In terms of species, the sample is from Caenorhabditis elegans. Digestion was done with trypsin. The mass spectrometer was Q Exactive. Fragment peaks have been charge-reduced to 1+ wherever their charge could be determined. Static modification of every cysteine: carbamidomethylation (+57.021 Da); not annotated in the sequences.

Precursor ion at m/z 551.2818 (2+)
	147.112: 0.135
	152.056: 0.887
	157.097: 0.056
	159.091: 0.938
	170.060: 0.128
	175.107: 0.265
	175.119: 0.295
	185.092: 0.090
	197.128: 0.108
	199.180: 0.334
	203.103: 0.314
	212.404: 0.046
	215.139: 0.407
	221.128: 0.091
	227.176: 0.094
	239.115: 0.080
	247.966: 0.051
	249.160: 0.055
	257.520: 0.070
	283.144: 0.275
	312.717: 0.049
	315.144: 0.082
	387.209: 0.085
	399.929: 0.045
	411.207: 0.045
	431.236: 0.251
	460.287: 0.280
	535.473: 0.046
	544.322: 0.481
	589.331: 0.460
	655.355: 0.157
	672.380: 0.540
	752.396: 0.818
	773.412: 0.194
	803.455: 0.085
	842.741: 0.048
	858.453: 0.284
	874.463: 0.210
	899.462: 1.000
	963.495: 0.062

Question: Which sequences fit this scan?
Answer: TTFYEALTR
Confidence in the match: 99%

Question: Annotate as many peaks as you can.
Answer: a2 175.11, y1 175.12, b2-18 185.09, b2 203.10, y4 460.29, y5 589.33, y6 752.40, y7 899.46

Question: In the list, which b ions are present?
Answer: b2.